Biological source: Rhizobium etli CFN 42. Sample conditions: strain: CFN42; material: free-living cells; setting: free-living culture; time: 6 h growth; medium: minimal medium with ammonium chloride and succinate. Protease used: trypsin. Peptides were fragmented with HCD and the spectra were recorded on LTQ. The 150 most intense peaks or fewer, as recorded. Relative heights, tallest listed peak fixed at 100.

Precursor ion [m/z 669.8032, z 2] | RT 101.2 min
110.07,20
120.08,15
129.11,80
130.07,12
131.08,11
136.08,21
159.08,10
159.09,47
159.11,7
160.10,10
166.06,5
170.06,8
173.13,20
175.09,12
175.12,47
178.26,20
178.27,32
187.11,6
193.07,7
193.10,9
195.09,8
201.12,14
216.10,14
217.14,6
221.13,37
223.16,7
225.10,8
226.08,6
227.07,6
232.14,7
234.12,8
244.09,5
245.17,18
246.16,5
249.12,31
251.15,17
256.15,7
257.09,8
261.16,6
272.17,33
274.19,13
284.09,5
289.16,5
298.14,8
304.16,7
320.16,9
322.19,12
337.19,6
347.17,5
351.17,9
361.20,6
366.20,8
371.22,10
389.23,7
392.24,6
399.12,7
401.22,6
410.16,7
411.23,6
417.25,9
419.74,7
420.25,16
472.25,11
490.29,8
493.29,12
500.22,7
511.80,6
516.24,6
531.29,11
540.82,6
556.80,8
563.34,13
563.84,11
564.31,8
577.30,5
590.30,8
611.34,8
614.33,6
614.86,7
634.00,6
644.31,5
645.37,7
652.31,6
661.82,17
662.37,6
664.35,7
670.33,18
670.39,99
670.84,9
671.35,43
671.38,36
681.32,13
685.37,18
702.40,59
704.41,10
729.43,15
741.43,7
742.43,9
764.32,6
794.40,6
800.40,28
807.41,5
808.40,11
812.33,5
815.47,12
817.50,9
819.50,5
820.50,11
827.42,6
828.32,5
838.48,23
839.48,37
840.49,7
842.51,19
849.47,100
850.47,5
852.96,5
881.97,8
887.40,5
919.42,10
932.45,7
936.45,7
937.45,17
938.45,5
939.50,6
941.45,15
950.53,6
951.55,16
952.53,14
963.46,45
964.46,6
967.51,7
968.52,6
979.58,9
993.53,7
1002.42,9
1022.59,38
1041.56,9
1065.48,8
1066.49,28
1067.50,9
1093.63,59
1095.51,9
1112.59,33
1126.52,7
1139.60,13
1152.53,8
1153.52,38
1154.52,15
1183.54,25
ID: WSEENEFLQ[+0.9840]R 0.90
PTMs: deamidation on Q9
Formula: C59H83N15O21
Mass error: +2.3 ppm
Explained intensity: 8%
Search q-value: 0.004
Protein match: Ribonucleoside-diphosphate reductase subunit beta (nrdF, Q2K3W6)
Position in protein: 129-138
Neutral mass: 1337.592 Da
Residues whose order the peaks leave open: N5-E6
Interpreted peaks:
175.12 → y1
159.09 → imm W
120.08 → imm F
919.42 → y7-NH3
160.10 → imm W isotope
417.25 → y3
1152.53 → y9
564.31 → y4
1065.48 → y8
936.45 → y7
304.16 → y2
807.41 → y6